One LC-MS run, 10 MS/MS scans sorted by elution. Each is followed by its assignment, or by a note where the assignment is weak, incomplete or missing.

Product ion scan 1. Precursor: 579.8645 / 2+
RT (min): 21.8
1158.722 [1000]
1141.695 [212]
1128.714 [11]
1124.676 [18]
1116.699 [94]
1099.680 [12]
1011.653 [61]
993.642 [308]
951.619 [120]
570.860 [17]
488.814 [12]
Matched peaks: 993.642 b8, 488.814 b8-NH3^2, 570.860 precursor-H2O^2, 1158.722 precursor
Interpretation: KPRVRSIRF 60%

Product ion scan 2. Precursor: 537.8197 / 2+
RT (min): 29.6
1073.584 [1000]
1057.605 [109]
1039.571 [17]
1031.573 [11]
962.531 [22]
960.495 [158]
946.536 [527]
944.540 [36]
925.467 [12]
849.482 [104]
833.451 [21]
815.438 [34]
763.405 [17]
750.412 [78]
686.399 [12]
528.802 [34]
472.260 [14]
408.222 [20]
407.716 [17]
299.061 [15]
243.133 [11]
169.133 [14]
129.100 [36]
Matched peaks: 750.412 y6, 849.482 y7 +V, 946.536 y8 +P, 243.133 y2-H2O, 686.399 int(PVYRVA)
Interpretation: KPVYRVAEI 90%
Mods: none; Molecular formula: C50H83N13O13; Monoisotopic mass: 1073.6233 Da; Error: +1.4 ppm; Explained intensity: 32%; Bond coverage: 3 of 8; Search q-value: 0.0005; Species: Homo sapiens

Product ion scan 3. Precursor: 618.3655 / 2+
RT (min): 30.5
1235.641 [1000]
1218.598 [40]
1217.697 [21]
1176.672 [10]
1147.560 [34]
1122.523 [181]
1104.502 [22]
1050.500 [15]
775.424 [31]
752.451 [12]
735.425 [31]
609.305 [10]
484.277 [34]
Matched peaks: 484.277 y5, 752.451 b6, 735.425 b6-NH3
Interpretation: RPRTLQPPSAL 60%

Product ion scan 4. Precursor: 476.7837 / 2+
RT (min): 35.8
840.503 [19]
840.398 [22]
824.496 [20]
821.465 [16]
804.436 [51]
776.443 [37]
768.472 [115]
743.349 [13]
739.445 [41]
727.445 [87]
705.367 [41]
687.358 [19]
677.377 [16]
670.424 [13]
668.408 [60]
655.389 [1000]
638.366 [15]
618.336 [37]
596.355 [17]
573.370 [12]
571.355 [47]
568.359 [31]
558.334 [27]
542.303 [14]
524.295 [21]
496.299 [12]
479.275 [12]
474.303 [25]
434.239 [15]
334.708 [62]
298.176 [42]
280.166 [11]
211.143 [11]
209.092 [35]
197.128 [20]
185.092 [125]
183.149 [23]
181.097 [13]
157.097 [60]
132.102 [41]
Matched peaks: 132.102 y1 +L, 558.334 y6, 655.389 y7 +P, 768.472 y8 +I, 185.092 b2 +SP, 298.176 b3 +I, 821.465 b9, 638.366 y7-NH3, 280.166 b3-H2O, 434.239 b5-H2O, 705.367 b8-NH3, 804.436 b9-NH3, 157.097 a2, 183.149 int(PI-CO), 211.143 int(PI), 524.295 int(PGRGGV)
Interpretation: SPIPGRGGVL 90%
Mods: none; Molecular formula: C42H73N13O12; Monoisotopic mass: 951.5502 Da; Error: +2.8 ppm; Explained intensity: 70%; Bond coverage: 4 of 9; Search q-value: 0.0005; Species: Homo sapiens

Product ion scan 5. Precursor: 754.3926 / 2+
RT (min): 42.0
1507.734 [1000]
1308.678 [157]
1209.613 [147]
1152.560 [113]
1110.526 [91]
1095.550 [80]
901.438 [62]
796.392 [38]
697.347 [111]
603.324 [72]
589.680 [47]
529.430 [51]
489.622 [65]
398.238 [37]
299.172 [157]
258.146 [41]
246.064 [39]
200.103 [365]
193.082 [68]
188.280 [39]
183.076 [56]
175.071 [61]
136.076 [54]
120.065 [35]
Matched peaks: 193.082 y2 +SS, 796.392 y8, 1209.613 y12, 1308.678 y13 +V, 200.103 b2 +AQ, 299.172 b3 +V, 398.238 b4 +V, 175.071 y2-H2O, 183.076 b2-NH3, 258.146 int(GIS)
Interpretation: AQVVSNLKGISMSSS 90%
Mods: none; Molecular formula: C62H110N18O23S; Monoisotopic mass: 1506.7712 Da; Error: -0.4 ppm; Explained intensity: 38%; Bond coverage: 5 of 14; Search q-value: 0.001; Species: Homo sapiens

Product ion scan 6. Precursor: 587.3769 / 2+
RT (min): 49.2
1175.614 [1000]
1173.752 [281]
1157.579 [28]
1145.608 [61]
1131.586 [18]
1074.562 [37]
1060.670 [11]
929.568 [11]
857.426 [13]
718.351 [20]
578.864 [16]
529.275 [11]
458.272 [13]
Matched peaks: 929.568 b7, 578.864 precursor-NH3^2, 1173.752 precursor
Interpretation: RFDLLKRIL 60%

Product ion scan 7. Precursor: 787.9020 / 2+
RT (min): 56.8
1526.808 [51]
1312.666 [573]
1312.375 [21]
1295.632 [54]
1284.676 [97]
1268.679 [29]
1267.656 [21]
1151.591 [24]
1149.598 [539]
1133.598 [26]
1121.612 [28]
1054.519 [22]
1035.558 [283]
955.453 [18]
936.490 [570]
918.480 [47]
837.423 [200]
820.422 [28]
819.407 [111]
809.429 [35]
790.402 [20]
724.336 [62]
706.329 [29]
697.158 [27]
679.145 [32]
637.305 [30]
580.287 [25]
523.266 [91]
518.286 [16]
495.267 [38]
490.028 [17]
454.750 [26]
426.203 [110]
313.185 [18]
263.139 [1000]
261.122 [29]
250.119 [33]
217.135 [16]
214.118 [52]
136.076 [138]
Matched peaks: 263.139 y2 +PF, 426.203 y3 +Y, 523.266 b5, 580.287 b6 +G, 637.305 b7 +G, 724.336 b8 +S, 837.423 b9 +L, 936.490 b10 +V, 1035.558 b11 +V, 518.286 b11^2, 1149.598 b12 +N, 1312.666 b13 +Y, 1284.676 y12-H2O, 706.329 b8-H2O, 819.407 b9-H2O, 918.480 b10-H2O, 1295.632 b13-NH3, 495.267 a5, 809.429 a9, 1121.612 a12, 214.118 int(VN), 261.122 int(YP), 313.185 int(VVN), 136.076 imm Y
Interpretation: SANLHGGSLVVNYPF 99%
Mods: none; Molecular formula: C72H107N19O21; Monoisotopic mass: 1573.7889 Da; Error: +0.4 ppm; Explained intensity: 91%; Bond coverage: 9 of 14; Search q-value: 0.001; Species: Homo sapiens

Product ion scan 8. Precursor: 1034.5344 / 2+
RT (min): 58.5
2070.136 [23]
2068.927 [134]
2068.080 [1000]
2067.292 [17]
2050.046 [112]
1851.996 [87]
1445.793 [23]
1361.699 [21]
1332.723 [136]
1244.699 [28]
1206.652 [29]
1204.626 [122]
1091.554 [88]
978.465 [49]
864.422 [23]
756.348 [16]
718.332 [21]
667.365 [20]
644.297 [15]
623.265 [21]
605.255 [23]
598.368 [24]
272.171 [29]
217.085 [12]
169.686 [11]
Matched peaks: 272.171 y2 +PR, 864.422 y7, 978.465 y8 +N, 1091.554 y9 +L, 1204.626 y10 +L, 1332.723 y11 +K, 1445.793 y12 +I, 1851.996 y16, 217.085 b2 +TD, 623.265 b6, 667.365 b12^2, 605.255 b6-H2O, 718.332 b7-H2O, 2068.080 precursor
Interpretation: TDFTGTIKLLNENSYVPR 90%
Mods: none; Molecular formula: C92H146N24O30; Monoisotopic mass: 2067.0637 Da; Error: -4.6 ppm; Explained intensity: 79%; Bond coverage: 9 of 17; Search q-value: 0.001; Species: Homo sapiens

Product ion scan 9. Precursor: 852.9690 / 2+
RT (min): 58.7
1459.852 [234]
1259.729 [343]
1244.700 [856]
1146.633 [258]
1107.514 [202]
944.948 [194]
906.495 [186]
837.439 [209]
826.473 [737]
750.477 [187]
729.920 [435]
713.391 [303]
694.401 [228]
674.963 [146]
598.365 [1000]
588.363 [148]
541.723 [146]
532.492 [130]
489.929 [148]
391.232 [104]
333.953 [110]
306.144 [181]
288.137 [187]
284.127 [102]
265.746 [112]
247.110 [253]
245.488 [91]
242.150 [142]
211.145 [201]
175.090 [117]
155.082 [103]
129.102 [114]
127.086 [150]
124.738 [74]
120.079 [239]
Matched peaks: 247.110 y2 +MP, 155.082 b2 +GP, 284.127 b3 +E, 837.439 b8, 1146.633 b11 +PLV, 1259.729 b12 +I, 694.401 b13^2 +Q, 729.920 b14^2 +A, 127.086 a2
Interpretation: GPEPSQLKPLVIQAMP 90%
Mods: none; Molecular formula: C77H129N19O22S; Monoisotopic mass: 1703.9280 Da; Error: -2.7 ppm; Explained intensity: 25%; Bond coverage: 7 of 15; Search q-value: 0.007; Species: Homo sapiens

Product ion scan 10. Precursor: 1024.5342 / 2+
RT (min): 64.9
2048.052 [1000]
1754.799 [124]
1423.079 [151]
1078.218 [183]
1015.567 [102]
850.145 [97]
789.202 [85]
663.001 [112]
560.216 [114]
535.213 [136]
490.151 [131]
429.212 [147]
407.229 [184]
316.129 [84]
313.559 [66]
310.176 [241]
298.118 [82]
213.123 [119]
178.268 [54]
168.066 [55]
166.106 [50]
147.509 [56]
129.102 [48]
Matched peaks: 213.123 y2 +PP, 310.176 y3 +P, 407.229 y4 +P, 316.129 b2 +(ac)-SW, 429.212 b3 +L, 298.118 b2-H2O, 2048.052 precursor
Interpretation: (ac)-SWLFGINKGPKGEGAGPPPP 90%
Mods: acetylation on the N-terminus; Molecular formula: C96H142N24O26; Monoisotopic mass: 2047.0527 Da; Error: +0.6 ppm; Explained intensity: 54%; Bond coverage: 5 of 19; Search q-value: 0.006; Species: Homo sapiens

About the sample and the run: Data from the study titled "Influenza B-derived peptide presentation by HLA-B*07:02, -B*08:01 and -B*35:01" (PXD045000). Organism(s): Homo sapiens. Sample conditions: strain: C1R.B*07:02; material: B-lymphoblastoid cells; genotype: transfected with HLA-B*07:02; treatment: uninfected; extract: HLA class I peptides immunopurified with W6/32 antibody; fraction: pool 5. Keep in mind that nobody digested this sample with a protease before measuring it. MS used: Q Exactive.